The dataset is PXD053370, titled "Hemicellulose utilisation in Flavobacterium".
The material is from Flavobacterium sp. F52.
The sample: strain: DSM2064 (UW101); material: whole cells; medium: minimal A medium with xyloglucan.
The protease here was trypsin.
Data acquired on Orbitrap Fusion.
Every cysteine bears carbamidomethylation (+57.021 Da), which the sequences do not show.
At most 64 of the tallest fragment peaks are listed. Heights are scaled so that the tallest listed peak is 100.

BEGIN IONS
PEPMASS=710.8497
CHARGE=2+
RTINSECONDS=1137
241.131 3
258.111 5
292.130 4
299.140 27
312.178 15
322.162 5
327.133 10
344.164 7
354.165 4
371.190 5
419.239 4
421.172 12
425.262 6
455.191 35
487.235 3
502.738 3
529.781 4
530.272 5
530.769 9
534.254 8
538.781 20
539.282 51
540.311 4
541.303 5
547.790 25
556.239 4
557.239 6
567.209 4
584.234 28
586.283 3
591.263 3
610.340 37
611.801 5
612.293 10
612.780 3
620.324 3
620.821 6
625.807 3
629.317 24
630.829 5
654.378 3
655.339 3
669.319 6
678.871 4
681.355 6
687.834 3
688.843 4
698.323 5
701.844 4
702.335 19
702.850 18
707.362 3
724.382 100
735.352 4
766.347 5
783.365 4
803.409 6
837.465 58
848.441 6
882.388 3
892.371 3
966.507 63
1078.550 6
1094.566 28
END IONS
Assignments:
- y2 +HR, 312.178
- y3 +I, 425.262
- y5 +AN, 610.340
- y6 +N, 724.382
- y7 +I, 837.465
- y7^2+, 419.239
- y8 +E, 966.507
- y9 +Q, 1094.566
- y9^2+, 547.790
- y10^2+ +Y, 629.317
- b2 +YY, 327.133
- b3 +Q, 455.191
- b4 +E, 584.234
- b7 +INA, 882.388
- y6-17, 707.362
- y9-18^2+, 538.781
- b4-17, 567.209
- a2, 299.140
- a4, 556.239
- parent-18^2+, 701.844
- parent-17^2+, 702.335
- internal YQ, 292.130
- internal QEI, 371.190
- internal YQE, 421.172
- internal YQEI, 534.254
Proposed peptides: {"YYQEINANIHR": "99%"}
Modified residues: none
Elemental formula: C63H93N19O19
Error: -3.3 ppm
Backbone bonds with an ion: 9 of 10
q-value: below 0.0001
Measured neutral mass: 1419.685 Da
Order not fixed by the main ion series: H10-R11